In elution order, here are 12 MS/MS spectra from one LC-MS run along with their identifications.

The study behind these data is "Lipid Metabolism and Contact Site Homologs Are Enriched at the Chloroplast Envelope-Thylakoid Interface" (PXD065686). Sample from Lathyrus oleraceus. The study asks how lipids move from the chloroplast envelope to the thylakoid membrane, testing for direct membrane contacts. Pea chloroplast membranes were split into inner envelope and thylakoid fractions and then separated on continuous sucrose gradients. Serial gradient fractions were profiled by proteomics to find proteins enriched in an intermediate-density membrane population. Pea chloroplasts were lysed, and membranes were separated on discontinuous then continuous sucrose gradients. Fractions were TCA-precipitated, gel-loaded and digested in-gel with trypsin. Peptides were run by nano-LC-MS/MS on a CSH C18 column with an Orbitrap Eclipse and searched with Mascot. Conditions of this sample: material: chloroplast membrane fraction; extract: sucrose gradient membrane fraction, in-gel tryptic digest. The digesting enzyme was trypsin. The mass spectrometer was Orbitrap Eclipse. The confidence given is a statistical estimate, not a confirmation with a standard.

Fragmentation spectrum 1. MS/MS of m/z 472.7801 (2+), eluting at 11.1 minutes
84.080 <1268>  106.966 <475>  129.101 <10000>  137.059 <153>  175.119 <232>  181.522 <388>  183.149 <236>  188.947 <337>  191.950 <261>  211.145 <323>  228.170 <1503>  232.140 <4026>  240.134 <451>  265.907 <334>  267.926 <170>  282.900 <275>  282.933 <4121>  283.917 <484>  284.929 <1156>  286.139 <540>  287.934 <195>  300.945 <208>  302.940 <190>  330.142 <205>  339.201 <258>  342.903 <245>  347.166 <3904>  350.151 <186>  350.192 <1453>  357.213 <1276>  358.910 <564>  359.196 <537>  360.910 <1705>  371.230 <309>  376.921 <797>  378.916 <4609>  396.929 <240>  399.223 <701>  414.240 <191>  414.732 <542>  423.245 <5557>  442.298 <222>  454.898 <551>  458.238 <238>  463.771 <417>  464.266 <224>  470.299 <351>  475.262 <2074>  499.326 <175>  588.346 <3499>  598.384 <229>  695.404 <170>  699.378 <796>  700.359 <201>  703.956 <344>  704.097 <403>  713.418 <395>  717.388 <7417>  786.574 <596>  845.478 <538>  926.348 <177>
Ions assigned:
175.119: y1 +R
232.140: y2 +G
347.166: y3 +D
475.262: y4 +K
588.346: y5 +L
357.213: b3 +EVK
470.299: b4 +L
713.418: b6 +KD
330.142: y3-NH3
458.238: y4-NH3
339.201: b3-H2O
695.404: b6-H2O
442.298: a4
463.771: prec-H2O(2+)
464.266: prec-NH3(2+)
84.080: immonium K-NH3
Match: EVKLKDGR, 95%
Formula: C40H73N13O13

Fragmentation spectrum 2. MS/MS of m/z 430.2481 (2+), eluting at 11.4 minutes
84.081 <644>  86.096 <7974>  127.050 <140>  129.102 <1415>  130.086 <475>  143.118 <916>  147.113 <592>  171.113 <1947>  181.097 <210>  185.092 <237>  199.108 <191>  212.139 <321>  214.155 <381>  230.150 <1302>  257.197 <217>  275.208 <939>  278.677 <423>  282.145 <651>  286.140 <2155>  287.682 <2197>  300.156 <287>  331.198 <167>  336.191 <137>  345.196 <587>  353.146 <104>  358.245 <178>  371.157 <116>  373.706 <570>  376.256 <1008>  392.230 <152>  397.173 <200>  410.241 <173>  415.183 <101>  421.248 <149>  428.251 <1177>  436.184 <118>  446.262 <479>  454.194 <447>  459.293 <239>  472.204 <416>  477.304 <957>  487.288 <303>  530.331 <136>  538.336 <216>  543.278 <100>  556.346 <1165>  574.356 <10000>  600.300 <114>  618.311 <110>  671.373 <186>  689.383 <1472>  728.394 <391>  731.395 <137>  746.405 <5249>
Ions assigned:
147.113: y1 +K
275.208: y2 +K
376.256: y3 +T
477.304: y4 +T
574.356: y5 +P
287.682: y5(2+)
689.383: y6 +D
345.196: y6(2+)
746.405: y7 +G
373.706: y7(2+)
171.113: b2 +LG
286.140: b3 +D
129.102: y1-H2O
130.086: y1-NH3
257.197: y2-H2O
358.245: y3-H2O
459.293: y4-H2O
230.150: y4-H2O(2+)
556.346: y5-H2O
278.677: y5-H2O(2+)
671.373: y6-H2O
336.191: y6-H2O(2+)
728.394: y7-H2O
143.118: a2
181.097: int(PT-H2O)
199.108: int(PT)
282.145: int(PTT-H2O)
300.156: int(PTT)
331.198: int(TTK)
371.157: int(GDPT)
415.183: int(DPTT)
428.251: int(PTTK)
84.081: immonium K-NH3
86.096: immonium L/I
Match: LGDPTTKK, 99%
Formula: C37H66N10O13

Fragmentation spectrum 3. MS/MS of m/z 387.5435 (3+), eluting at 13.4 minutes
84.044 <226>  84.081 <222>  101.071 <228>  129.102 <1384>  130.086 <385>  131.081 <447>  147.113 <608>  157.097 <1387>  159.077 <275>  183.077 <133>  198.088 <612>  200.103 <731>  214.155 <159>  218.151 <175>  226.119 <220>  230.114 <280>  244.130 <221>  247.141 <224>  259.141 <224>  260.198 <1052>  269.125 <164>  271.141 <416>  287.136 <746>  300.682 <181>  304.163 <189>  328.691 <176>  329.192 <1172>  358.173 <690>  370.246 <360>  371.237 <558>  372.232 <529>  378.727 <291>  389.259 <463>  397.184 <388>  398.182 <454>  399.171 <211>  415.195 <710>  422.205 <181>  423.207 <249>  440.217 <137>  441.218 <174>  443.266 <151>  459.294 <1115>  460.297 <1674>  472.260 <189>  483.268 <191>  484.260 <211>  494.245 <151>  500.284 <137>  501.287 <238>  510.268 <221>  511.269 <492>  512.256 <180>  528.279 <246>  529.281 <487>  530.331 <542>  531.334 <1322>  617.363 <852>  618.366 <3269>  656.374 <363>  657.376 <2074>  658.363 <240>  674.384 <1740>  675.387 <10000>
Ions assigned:
147.113: y1 +K
218.151: y2 +A
674.384: y6
244.130: b4(2+)
129.102: y1-H2O
130.086: y1-NH3
656.374: y6-H2O
328.691: y6-H2O(2+)
84.044: immonium E-H2O
84.081: immonium K-NH3
101.071: immonium Q
Match: KETQVEVEAK, 90%
Formula: C49H85N13O19

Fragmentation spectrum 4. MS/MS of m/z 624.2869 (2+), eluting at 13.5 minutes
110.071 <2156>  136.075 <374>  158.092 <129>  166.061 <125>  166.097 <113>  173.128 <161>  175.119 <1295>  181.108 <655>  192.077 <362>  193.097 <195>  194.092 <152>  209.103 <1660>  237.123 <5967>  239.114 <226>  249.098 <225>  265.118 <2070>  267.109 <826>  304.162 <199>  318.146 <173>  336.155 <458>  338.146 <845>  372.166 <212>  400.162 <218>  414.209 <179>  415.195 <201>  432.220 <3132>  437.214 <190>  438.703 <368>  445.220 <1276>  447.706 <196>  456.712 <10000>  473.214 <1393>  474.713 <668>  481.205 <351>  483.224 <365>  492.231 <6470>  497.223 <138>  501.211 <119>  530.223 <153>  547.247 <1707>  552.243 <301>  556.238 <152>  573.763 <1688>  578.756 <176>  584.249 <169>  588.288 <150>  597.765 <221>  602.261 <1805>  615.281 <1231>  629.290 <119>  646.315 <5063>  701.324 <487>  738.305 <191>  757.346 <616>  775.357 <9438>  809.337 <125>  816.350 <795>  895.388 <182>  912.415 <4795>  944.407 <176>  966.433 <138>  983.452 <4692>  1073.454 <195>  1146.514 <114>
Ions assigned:
175.119: y1 +R
304.162: y2 +E
432.220: y3 +Q
547.247: y4 +D
646.315: y5 +V
775.357: y6 +E
912.415: y7 +H
456.712: y7(2+)
983.452: y8 +A
492.231: y8(2+)
1146.514: y9 +Y
573.763: y9(2+)
265.118: b2 +TY
336.155: b3 +A
473.214: b4 +H
602.261: b5 +E
701.324: b6 +V
816.350: b7 +D
944.407: b8 +Q
1073.454: b9 +E
158.092: y1-NH3
414.209: y3-H2O
415.195: y3-NH3
530.223: y4-NH3
629.290: y5-NH3
757.346: y6-H2O
895.388: y7-NH3
447.706: y7-H2O(2+)
966.433: y8-NH3
483.224: y8-H2O(2+)
318.146: b3-H2O
584.249: b5-H2O
237.123: a2
445.220: a4
615.281: prec-H2O(2+)
181.108: int(AH-CO)
209.103: int(AH)
239.114: int(HE-CO)
249.098: int(HE-H2O)
267.109: int(HE)
338.146: int(AHE)
372.166: int(YAH)
437.214: int(AHEV)
481.205: int(HEVD)
501.211: int(YAHE)
110.071: immonium H
136.075: immonium Y
Match: TYAHEVDQER, 99%
Formula: C52H78N16O20

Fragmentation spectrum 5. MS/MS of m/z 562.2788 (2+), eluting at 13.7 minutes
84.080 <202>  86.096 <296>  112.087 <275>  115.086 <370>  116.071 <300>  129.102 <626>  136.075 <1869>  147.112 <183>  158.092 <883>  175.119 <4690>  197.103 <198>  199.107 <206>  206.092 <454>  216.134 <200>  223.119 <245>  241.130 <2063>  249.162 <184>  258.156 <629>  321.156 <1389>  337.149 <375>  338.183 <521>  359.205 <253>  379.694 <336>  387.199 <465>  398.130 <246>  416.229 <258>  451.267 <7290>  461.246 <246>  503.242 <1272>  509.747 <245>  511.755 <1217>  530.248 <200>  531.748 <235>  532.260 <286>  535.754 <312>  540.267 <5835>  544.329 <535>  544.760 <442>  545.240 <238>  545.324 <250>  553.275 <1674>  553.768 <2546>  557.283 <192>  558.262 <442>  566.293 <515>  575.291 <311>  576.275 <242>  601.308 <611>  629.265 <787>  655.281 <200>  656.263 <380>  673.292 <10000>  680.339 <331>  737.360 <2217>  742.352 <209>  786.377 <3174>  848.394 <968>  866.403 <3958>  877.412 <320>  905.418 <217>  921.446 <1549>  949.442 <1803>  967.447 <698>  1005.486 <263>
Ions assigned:
175.119: y1 +R
338.183: y2 +Y
451.267: y3 +L
566.293: y4 +D
680.339: y5 +N
737.360: y6 +G
866.403: y7 +E
511.755: y8(2+) +R
258.156: b2 +TR
387.199: b3 +E
558.262: b5 +GN
673.292: b6 +D
337.149: b6(2+)
786.377: b7 +L
949.442: b8 +Y
158.092: y1-NH3
321.156: y2-NH3
848.394: y7-H2O
1005.486: y8-NH3
503.242: y8-NH3(2+)
241.130: b2-NH3
655.281: b6-H2O
656.263: b6-NH3
359.205: a3
921.446: a8
553.275: prec-H2O(2+)
553.768: prec-NH3(2+)
86.096: immonium L/I
112.087: immonium R-NH3
136.075: immonium Y
Match: TREGNDLYR, 99%
Formula: C46H74N16O17

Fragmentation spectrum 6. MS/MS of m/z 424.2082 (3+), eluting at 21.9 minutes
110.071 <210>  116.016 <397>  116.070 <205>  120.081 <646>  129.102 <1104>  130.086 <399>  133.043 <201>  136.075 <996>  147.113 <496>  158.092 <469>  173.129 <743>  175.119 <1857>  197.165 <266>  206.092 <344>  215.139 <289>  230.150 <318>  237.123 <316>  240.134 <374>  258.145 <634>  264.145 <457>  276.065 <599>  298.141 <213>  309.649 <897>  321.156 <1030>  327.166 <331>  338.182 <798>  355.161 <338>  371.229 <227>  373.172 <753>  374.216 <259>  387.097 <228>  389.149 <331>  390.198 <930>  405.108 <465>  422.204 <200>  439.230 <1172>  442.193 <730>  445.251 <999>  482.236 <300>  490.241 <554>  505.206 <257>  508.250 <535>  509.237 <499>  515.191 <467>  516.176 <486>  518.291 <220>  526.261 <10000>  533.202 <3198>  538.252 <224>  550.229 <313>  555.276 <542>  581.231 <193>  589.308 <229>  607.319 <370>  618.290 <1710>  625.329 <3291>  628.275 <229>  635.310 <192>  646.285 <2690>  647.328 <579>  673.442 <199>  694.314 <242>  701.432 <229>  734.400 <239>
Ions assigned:
175.119: y1 +R
338.182: y2 +Y
439.230: y3 +T
526.261: y4 +S
625.329: y5 +V
258.145: b2 +KE
373.172: b3 +D
533.202: b4 +C[Carbamidomethyl]
646.285: b5 +I
158.092: y1-NH3
321.156: y2-NH3
422.204: y3-NH3
508.250: y4-H2O
509.237: y4-NH3
607.319: y5-H2O
240.134: b2-H2O
355.161: b3-H2O
515.191: b4-H2O
516.176: b4-NH3
628.275: b5-H2O
230.150: a2
505.206: a4
618.290: a5
276.065: int(DC[Carbamidomethyl])
387.097: int(EDC[Carbamidomethyl]-H2O)
389.149: int(DC[Carbamidomethyl]I)
405.108: int(EDC[Carbamidomethyl])
133.043: immonium C(cam)
136.075: immonium Y
Match: KEDC[Carbamidomethyl]IVSTYR, 99%
Formula: C53H87N15O19S

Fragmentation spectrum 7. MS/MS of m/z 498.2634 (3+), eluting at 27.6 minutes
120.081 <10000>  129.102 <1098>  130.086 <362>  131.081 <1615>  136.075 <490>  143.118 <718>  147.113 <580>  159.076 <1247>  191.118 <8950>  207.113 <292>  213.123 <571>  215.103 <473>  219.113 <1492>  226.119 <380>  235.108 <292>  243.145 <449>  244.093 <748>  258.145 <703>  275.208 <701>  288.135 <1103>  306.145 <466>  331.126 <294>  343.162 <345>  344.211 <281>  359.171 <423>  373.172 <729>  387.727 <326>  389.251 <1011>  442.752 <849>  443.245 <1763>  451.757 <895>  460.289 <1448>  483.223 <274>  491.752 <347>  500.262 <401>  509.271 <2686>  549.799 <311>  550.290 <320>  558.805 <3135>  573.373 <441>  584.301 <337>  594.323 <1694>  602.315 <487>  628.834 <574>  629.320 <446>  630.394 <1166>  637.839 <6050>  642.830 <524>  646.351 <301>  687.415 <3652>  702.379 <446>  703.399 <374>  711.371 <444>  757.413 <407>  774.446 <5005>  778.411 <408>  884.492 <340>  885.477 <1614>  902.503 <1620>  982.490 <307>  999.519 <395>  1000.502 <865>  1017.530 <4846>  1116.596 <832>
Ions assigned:
147.113: y1 +K
275.208: y2 +K
389.251: y3 +N
460.289: y4 +A
573.373: y5 +L
630.394: y6 +G
687.415: y7 +G
344.211: y7(2+)
774.446: y8 +S
387.727: y8(2+)
902.503: y9 +Q
451.757: y9(2+)
1017.530: y10 +D
509.271: y10(2+)
1116.596: y11 +V
558.805: y11(2+)
594.323: y12(2+) +A
637.839: y13(2+) +S
711.371: y14(2+) +F
219.113: b2 +AF
306.145: b3 +S
129.102: y1-H2O
130.086: y1-NH3
884.492: y9-H2O
885.477: y9-NH3
442.752: y9-H2O(2+)
443.245: y9-NH3(2+)
999.519: y10-H2O
1000.502: y10-NH3
500.262: y10-H2O(2+)
549.799: y11-H2O(2+)
550.290: y11-NH3(2+)
628.834: y13-H2O(2+)
629.320: y13-NH3(2+)
288.135: b3-H2O
359.171: b4-H2O
191.118: a2
131.081: int(SA-CO)
159.076: int(SA)
207.113: int(FS-CO)
215.103: int(VD)
235.108: int(FS)
243.145: int(NK)
244.093: int(DQ)
258.145: int(SAV)
331.126: int(DQS)
343.162: int(VDQ)
373.172: int(SAVD)
120.081: immonium F
Match: AFSAVDQSGGLANKK, 99%
Formula: C64H105N19O22

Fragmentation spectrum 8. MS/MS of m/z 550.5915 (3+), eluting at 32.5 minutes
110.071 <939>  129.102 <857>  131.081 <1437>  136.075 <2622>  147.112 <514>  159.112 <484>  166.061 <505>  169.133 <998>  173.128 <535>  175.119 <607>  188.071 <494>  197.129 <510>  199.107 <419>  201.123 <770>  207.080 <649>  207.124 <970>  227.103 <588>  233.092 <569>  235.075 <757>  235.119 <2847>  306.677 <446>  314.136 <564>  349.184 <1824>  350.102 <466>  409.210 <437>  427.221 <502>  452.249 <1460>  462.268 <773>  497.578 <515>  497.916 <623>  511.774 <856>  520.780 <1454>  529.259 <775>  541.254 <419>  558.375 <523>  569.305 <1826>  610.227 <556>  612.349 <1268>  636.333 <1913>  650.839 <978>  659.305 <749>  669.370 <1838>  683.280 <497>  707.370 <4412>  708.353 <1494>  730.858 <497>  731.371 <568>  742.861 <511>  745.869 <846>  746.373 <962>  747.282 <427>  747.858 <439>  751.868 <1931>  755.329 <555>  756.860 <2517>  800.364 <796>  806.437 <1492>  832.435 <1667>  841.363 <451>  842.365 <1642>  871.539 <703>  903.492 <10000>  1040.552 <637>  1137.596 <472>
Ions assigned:
175.119: y1 +R
349.184: y3 +SS
462.268: y4 +I
636.333: y6 +SS
707.370: y7 +A
806.437: y8 +V
903.492: y9 +P
452.249: y9(2+)
1040.552: y10 +H
520.780: y10(2+)
1137.596: y11 +P
569.305: y11(2+)
650.839: y12(2+) +Y
708.353: y13(2+) +D
751.868: y14(2+) +S
235.075: b2 +M[Oxidation]S
350.102: b3 +D
747.282: b6 +YPH
511.774: y10-H2O(2+)
742.861: y14-H2O(2+)
683.280: b6-CH4SO
207.080: a2
529.259: prec-CH4SO(3+)
169.133: int(PV-CO)
173.128: int(SI-CO)
197.129: int(PV)
201.123: int(SI)
207.124: int(PH-CO)
235.119: int(PH)
110.071: immonium H
136.075: immonium Y
Match: M[Oxidation]SDYPHPVASSISSR, 99%
Formula: C69H108N20O25S

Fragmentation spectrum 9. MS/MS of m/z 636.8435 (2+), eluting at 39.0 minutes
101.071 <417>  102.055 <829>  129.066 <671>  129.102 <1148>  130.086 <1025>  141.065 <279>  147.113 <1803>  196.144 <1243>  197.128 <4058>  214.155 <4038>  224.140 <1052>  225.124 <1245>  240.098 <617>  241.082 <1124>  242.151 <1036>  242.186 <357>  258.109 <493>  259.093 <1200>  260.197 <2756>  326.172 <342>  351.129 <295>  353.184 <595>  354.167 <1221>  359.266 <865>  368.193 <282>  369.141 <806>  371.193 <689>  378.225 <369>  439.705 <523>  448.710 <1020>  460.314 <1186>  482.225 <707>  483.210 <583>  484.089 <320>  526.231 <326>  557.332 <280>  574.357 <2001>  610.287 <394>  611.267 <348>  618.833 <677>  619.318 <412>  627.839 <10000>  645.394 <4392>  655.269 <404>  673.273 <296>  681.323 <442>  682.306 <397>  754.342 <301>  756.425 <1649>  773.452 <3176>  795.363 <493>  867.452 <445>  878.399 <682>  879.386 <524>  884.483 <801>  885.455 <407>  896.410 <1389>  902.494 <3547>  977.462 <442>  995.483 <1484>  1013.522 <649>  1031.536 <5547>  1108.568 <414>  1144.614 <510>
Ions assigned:
147.113: y1 +K
260.197: y2 +L
359.266: y3 +V
460.314: y4 +T
574.357: y5 +N
645.394: y6 +A
773.452: y7 +Q
902.494: y8 +E
1031.536: y9 +E
1144.614: y10 +L
242.151: b2 +QL
371.193: b3 +E
129.102: y1-H2O
130.086: y1-NH3
242.186: y2-H2O
557.332: y5-NH3
756.425: y7-NH3
378.225: y7-H2O(2+)
884.483: y8-H2O
1013.522: y9-H2O
224.140: b2-H2O
225.124: b2-NH3
353.184: b3-H2O
354.167: b3-NH3
482.225: b4-H2O
483.210: b4-NH3
610.287: b5-H2O
611.267: b5-NH3
681.323: b6-H2O
682.306: b6-NH3
795.363: b7-H2O
896.410: b8-H2O
995.483: b9-H2O
1108.568: b10-H2O
101.071: a1
214.155: a2
627.839: prec-H2O(2+)
240.098: int(EQ-H2O)
241.082: int(EE-H2O)
258.109: int(EQ)
259.093: int(EE)
102.055: immonium E
Match: QLEEQANTVLK, 99%
Formula: C54H93N15O20

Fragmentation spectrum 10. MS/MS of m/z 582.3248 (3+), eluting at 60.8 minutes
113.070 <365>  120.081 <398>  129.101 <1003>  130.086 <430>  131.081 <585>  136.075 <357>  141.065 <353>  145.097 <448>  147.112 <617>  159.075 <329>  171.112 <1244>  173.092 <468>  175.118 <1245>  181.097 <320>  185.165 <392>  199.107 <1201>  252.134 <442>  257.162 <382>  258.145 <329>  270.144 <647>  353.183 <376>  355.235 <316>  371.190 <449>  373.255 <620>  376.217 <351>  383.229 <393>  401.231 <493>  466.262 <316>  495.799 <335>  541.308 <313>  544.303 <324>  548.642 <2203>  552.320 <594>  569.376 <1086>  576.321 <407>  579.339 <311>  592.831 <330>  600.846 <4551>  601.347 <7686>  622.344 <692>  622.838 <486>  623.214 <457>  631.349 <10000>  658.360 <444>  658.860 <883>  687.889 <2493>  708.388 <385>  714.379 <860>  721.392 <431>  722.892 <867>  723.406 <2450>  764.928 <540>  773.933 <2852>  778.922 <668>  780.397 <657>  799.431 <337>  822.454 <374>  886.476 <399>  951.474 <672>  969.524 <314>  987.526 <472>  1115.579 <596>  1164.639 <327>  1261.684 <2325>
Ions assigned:
147.112: y1 +K
376.217: y3 +TQ
721.392: y6 +PTF
1164.639: y10
1261.684: y11 +P
631.349: y11(2+)
687.889: y12(2+) +L
723.406: y13(2+) +A
773.933: y14(2+) +T
822.454: y15(2+) +P
548.642: y15(3+)
199.107: b2 +TP
371.190: b4 +TA
129.101: y1-H2O
130.086: y1-NH3
257.162: y2-H2O
258.145: y2-NH3
622.344: y11-H2O(2+)
622.838: y11-NH3(2+)
764.928: y14-H2O(2+)
181.097: b2-H2O
353.183: b4-H2O
466.262: b5-H2O
552.320: b11-H2O(2+)
171.112: a2
576.321: prec-H2O(3+)
145.097: int(TA-CO)
173.092: int(TA)
252.134: int(PTA-H2O)
270.144: int(PTA)
383.229: int(PTAL)
541.308: int(PSSLR)
120.081: immonium F
Match: TPTALPSSLRPTFTQK, 99%
Formula: C78H129N21O24

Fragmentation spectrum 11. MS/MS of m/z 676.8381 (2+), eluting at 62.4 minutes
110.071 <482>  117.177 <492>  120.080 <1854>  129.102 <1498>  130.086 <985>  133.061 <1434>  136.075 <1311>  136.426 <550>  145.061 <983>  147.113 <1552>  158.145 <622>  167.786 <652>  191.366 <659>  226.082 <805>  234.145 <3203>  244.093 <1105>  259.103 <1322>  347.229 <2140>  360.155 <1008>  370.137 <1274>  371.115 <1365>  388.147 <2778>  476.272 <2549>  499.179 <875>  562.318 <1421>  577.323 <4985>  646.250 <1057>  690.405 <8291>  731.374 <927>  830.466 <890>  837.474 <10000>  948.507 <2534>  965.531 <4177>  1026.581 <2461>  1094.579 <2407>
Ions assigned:
147.113: y1 +K
234.145: y2 +S
347.229: y3 +L
476.272: y4 +E
577.323: y5 +T
690.405: y6 +L
837.474: y7 +F
965.531: y8 +Q
1094.579: y9 +E
145.061: b2 +SG
259.103: b3 +N
388.147: b4 +E
129.102: y1-H2O
130.086: y1-NH3
948.507: y8-NH3
370.137: b4-H2O
499.179: b5-NH3
646.250: b6-NH3
226.082: int(NE-H2O)
244.093: int(NE)
120.080: immonium F
Match: SGNEQFLTELSK, 99%
Formula: C58H93N15O22

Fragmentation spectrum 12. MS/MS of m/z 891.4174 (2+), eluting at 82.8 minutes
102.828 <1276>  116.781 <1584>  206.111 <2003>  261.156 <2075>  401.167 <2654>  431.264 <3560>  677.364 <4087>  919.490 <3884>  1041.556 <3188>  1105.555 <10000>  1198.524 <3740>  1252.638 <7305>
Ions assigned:
261.156: y2 +NK
431.264: y4 +GL
677.364: y6 +VM[Oxidation]
919.490: y8 +EI
1105.555: y10 +GE
1252.638: y11 +F
401.167: b4
1041.556: y10-CH4SO
Match: VGEDEFGEEIVM[Oxidation]GLNK, 90%
Formula: C76H120N18O29S